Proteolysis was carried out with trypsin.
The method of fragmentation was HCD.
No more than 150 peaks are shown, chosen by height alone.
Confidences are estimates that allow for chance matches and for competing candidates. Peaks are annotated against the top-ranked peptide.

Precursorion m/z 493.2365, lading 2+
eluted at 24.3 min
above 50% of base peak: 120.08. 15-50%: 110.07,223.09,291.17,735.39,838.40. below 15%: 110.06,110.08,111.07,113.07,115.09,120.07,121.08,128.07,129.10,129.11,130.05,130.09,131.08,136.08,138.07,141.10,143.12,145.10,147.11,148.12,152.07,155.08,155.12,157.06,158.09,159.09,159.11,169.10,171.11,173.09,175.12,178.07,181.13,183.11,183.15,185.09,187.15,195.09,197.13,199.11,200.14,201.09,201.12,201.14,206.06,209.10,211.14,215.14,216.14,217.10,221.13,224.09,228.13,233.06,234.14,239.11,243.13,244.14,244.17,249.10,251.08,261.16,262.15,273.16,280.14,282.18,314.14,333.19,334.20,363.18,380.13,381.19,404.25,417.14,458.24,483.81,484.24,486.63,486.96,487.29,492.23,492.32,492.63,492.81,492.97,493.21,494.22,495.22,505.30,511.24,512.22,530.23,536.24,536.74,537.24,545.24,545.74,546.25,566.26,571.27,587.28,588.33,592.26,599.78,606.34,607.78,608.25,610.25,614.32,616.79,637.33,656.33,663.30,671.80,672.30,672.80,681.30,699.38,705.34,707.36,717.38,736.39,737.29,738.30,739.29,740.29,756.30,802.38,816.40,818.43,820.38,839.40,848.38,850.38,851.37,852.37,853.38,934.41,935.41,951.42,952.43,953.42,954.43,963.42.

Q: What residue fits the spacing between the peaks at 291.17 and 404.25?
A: Between the peaks lies a gap of 113.08, matching leucine or isoleucine (L/I), for which the residue mass is 113.08.

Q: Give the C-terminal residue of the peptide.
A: That is lysine (K).

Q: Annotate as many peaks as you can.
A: 147.11 y1 +K, 234.14 y2 +S, 291.17 y3 +G, 404.25 y4 +I, 505.30 y5 +T, 606.34 y6 +T, 735.39 y7 +E, 838.40 y8 +C, 251.08 b2 +FC, 380.13 b3 +E, 129.10 y1-18, 130.09 y1-17, 273.16 y3-18, 487.29 y5-18, 588.33 y6-18, 717.38 y7-18, 820.38 y8-18, 223.09 a2, 143.12 internal IG-28, 171.11 internal IG, 187.15 internal TI-28, 197.13 internal TI-18, 215.14 internal TI, 233.06 internal CE, 120.08 imm. F, 121.08 imm. F+i, 148.12 y1+i, 224.09 a2+i, 736.39 y7+i, 839.40 y8+i

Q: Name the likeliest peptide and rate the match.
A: FCETTIGSK (0.99)

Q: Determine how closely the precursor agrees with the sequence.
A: Taking 493.2366 as the calculated m/z, the error equals -0.2 ppm.